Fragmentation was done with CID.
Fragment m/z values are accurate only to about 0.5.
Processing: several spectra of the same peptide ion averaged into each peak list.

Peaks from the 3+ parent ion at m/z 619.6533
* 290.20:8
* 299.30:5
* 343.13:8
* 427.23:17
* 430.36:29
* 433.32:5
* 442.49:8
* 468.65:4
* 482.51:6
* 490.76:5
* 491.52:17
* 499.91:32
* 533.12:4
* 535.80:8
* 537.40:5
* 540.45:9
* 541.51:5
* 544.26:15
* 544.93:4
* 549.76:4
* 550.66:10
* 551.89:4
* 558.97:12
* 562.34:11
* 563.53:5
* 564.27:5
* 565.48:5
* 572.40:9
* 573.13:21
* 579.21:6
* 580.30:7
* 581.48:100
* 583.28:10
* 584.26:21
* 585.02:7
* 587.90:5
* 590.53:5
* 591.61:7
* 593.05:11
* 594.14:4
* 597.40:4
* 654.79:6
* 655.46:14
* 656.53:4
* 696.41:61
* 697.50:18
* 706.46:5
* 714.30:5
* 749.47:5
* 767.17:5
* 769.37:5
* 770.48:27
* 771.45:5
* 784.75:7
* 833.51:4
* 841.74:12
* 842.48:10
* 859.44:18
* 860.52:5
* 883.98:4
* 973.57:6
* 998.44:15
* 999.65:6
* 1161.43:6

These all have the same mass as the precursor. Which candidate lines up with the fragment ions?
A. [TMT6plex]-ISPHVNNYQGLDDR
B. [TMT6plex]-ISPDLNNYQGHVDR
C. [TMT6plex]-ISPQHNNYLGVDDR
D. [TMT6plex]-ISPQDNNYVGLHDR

D fits best.

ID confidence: 99%
Labelled peaks: b8(2+) = 581.48 | y6 = 696.41 | b7(2+) = 499.91 | b2 = 430.36 | b5 = 770.48 | y7 = 859.44 | y6 M+1 = 697.50 | y3 = 427.23 | b7 = 998.44 | y9(2+) = 544.26 | b4 = 655.46 | y10-H2O(2+) = 593.05 | y4 = 540.45 | b8-H2O(2+) = 572.40 | y2 = 290.20 | y5-NH3 = 580.30 | y8 = 973.57 | b7-H2O(2+) = 490.76 | y12(2+) = 714.30 | b5 M+1 = 771.45 | y7 M+1 = 860.52 | y5(2+) = 299.30 | b4 M+1 = 656.53 | y5 = 597.40